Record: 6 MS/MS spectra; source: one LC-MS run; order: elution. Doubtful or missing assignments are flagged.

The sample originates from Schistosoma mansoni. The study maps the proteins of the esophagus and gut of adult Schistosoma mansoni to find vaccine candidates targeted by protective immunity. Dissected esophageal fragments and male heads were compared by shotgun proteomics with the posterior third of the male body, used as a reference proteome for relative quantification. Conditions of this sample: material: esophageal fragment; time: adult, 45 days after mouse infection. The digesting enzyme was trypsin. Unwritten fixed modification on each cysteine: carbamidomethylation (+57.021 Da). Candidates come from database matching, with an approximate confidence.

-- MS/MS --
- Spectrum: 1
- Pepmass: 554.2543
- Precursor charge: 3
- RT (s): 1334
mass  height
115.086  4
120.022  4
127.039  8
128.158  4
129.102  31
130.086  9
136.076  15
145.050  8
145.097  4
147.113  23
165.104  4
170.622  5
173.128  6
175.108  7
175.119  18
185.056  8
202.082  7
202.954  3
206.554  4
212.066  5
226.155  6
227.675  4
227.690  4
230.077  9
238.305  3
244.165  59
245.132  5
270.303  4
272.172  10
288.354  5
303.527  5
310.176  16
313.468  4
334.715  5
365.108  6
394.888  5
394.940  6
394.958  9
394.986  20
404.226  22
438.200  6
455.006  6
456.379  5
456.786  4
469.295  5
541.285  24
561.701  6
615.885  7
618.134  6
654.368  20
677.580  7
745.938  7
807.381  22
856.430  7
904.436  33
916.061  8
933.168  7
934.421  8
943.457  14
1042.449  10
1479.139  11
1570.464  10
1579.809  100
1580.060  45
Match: DNSTVNSSSDLHAGTR [90%]
Fragment annotation:
175.12,y1
202.08,a2
212.07,b2-H2O
230.08,b2
404.23,y4
541.29,y5
654.37,y6
856.43,y8
943.46,y9

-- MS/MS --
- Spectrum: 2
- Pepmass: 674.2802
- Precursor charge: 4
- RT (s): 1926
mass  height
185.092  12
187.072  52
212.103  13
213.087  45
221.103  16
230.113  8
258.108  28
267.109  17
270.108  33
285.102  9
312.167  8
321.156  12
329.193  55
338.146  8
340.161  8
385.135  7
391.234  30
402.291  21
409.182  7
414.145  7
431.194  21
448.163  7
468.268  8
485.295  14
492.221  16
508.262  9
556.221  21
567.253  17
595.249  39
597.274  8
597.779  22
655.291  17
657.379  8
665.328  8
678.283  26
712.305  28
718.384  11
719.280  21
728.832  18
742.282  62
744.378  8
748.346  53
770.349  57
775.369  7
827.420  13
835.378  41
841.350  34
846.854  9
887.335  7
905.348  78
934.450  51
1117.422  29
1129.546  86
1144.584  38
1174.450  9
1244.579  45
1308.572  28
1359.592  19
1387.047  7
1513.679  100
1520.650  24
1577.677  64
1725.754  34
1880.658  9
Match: ADAAEHM[Oxidation]YPDGPDDNGNM[Oxidation]FERPGR [99%]
Fragment annotation:
187.07,b2
230.11,a3
258.11,b3
270.11,PDG internal
312.17,y3-NH3
329.19,y3
338.15,AEH internal
385.14,DGPD internal
409.18,AAEH internal
414.15,EHM[Oxidation] internal
448.16,HM[Oxidation]Y internal
468.27,y4-NH3
485.30,y4
567.25,a6
595.25,b6
597.27,y10^2+
678.28,b7-CH4SO
712.31,y12^2+
742.28,b7
744.38,y6-NH3
841.35,b8-CH4SO
846.85,y15^2+
887.34,b8-H2O
905.35,b8
1117.42,b10
1129.55,y10-CH4SO
1174.45,b11
1244.58,y11-CH4SO
1308.57,y11
1513.68,y14-CH4SO
1520.65,y13
1577.68,y14
1725.75,y16-CH4SO

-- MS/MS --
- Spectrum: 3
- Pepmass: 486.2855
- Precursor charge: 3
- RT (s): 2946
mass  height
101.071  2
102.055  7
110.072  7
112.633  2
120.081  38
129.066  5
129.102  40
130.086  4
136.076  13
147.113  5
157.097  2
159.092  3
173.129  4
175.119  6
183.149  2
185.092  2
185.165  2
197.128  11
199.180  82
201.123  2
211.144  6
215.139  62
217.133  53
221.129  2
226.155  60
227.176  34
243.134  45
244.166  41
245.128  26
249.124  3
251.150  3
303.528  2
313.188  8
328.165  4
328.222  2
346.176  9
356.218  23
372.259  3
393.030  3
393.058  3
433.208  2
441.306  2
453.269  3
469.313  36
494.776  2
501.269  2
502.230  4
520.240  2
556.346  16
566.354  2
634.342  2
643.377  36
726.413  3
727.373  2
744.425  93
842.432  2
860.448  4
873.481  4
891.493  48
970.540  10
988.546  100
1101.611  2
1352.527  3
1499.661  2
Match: ILEIPFTSSPKPK [99%]
Fragment annotation:
102.06,imm E
120.08,imm F
129.10,y1-H2O
130.09,y1-NH3
147.11,y1
157.10,SP-CO internal
183.15,IP-CO internal
185.09,SP internal
199.18,a2
211.14,IP internal
215.14,LE-CO internal
217.13,PF-CO internal
221.13,FT-CO internal
226.16,y2-H2O
227.18,b2
243.13,LE internal
244.17,y2
245.13,PF internal
249.12,FT internal
313.19,y6-H2O^2+
328.17,PFT-H2O internal
328.22,a3
346.18,PFT internal
356.22,b3
372.26,y3
433.21,PFTS internal
453.27,LEIP internal
469.31,y4
494.78,y9^2+
520.24,PFTSS internal
556.35,y5
566.35,b5
643.38,y6
726.41,y7-H2O
744.43,y7
873.48,y8-H2O
891.49,y8

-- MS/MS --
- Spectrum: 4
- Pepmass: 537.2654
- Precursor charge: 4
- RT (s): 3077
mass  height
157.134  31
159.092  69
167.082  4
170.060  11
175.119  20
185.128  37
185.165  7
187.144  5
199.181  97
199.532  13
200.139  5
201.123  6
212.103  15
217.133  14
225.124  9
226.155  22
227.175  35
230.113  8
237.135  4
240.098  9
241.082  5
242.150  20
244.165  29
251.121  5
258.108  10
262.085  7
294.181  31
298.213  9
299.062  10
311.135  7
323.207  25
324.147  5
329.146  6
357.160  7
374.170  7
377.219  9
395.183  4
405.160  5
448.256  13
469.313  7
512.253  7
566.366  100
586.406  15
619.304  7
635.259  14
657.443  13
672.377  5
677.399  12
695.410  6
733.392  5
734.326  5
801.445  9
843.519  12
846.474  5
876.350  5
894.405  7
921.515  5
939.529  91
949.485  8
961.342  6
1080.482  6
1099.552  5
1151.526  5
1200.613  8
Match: ILQEAWHVGRDEAEAM[Oxidation]FK [60%] / other [40%]
Fragment annotation:
159.09,imm W
199.18,a2
227.18,b2
294.18,y2
311.14,QEA-H2O internal
329.15,QEA internal
377.22,y3-CH4SO
395.18,AWH internal
448.26,y4-CH4SO
512.25,y4
1151.53,y10-H2O

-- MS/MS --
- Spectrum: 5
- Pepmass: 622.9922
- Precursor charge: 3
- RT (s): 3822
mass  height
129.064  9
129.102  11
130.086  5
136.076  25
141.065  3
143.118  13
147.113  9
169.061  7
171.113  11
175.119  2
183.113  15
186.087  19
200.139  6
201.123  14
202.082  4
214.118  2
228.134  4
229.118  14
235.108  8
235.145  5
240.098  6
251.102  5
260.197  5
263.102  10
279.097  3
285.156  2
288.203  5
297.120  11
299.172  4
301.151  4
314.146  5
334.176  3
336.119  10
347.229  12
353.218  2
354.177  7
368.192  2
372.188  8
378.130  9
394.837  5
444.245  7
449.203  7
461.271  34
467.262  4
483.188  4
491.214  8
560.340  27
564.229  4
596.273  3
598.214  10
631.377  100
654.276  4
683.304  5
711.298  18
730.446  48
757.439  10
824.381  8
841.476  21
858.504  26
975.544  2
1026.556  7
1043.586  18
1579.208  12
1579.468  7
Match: LDFDYGIGQQVAVNSLK [99%]
Fragment annotation:
129.10,y1-H2O
130.09,y1-NH3
136.08,imm Y
143.12,GI-CO internal
147.11,y1
171.11,GI internal
186.09,GQ internal
200.14,QV-CO internal
201.12,a2
202.08,NS internal
214.12,VN internal
228.13,QV internal
229.12,b2
235.11,DF-CO internal
251.10,DY-CO internal
260.20,y2
263.10,DF internal
279.10,DY internal
285.16,AVN internal
299.17,IGQ internal
301.15,VNS internal
314.15,GQQ internal
334.18,YGI internal
336.12,DYG internal
347.23,y3
372.19,AVNS internal
378.13,DFD internal
444.25,y4-NH3
449.20,DYGI internal
461.27,y4
483.19,FDYG internal
491.21,b4
560.34,y5
631.38,y6
654.28,b5
683.30,a6
711.30,b6
730.45,y7
824.38,b7
841.48,y8-NH3
858.50,y8
1026.56,y10-NH3
1043.59,y10

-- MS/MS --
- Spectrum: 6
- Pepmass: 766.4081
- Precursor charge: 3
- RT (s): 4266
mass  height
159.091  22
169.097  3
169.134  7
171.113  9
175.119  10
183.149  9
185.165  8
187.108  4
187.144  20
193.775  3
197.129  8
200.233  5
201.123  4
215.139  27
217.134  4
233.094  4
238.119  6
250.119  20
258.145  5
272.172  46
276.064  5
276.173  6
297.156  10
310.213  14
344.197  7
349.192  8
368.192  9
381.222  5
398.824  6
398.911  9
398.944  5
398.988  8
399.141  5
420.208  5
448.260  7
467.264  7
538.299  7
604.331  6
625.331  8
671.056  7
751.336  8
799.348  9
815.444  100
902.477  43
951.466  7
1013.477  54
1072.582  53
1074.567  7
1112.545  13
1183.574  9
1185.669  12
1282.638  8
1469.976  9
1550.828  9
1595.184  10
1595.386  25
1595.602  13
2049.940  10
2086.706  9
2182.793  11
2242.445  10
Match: ITFKTFCDVLGLSPAQAVAMK [90%]
Fragment annotation:
169.10,PA internal
171.11,LG internal
187.14,a2
197.13,b2-H2O
201.12,LS internal
215.14,b2
258.15,GLS internal
276.06,CD internal
276.17,FK internal
297.16,PAQ internal
344.20,b3-H2O
349.19,y3
368.19,PAQA internal
448.26,y4
467.26,PAQAV internal
538.30,PAQAVA internal
815.44,y8
902.48,y9
1013.48,b8
1072.58,y11
1112.55,b9
1185.67,y12